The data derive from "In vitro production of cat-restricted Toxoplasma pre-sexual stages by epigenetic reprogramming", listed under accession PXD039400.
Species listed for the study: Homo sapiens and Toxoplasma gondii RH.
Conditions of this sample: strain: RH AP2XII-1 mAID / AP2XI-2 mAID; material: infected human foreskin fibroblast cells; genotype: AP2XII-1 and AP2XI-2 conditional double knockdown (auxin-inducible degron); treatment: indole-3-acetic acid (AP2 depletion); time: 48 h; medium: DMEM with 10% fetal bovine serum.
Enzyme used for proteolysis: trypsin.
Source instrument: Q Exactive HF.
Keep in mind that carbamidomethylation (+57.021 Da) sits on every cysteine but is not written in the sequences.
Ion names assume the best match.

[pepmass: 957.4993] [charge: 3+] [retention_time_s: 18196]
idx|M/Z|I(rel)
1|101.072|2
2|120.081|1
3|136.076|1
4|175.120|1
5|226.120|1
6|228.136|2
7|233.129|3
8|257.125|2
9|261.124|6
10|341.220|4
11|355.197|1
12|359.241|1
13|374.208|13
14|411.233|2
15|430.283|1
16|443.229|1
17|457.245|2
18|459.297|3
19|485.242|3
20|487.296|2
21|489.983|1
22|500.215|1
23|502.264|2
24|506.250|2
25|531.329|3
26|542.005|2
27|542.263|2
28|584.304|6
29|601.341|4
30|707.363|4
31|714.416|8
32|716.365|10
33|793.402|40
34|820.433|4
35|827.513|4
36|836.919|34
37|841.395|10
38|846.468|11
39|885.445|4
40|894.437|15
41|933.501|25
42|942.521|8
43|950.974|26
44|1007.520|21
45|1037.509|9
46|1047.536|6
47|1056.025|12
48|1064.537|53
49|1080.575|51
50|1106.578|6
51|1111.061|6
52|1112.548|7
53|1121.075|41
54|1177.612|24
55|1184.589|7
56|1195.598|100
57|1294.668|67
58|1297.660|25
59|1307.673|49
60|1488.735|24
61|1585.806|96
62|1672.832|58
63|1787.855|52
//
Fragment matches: {"175.120": "y1", "359.241": "y3", "430.283": "y4", "531.329": "y5", "846.468": "y8", "933.501": "y9", "1080.575": "y10", "1195.598": "y11", "1294.668": "y12", "716.365": "y13++", "1488.735": "y14", "1585.806": "y15", "793.402": "y15++", "1672.832": "y16", "836.919": "y16++", "1787.855": "y17", "894.437": "y17++", "950.974": "y18++", "1007.520": "y19++", "1064.537": "y20++", "1121.075": "y21++", "1177.612": "y22++", "1307.673": "y24++", "257.125": "b3", "707.363": "y13-H2O++", "1056.025": "y20-NH3++", "500.215": "b5-NH3", "1112.548": "b21-NH3++", "101.072": "a2", "226.120": "internal QP", "228.136": "internal IN", "233.129": "internal PY-CO", "261.124": "internal PY", "341.220": "internal LIN", "374.208": "internal PYL", "502.264": "internal QPYL", "714.416": "internal PYLINL", "120.081": "Imm-F", "136.076": "Imm-Y"}
Match: GAQPYLINLIDSPGHVDFSSEVTAALR
Confidence: 0.99
Modified residues: none
Formula: C128H200N34O41
Precursor mass error: +5.2 ppm
Cleavages seen: 20 of 26
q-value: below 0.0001
Protein match: Elongation factor 2, putative (BN1205_043820, B6KID3)
Measured neutral mass: 2869.476 Da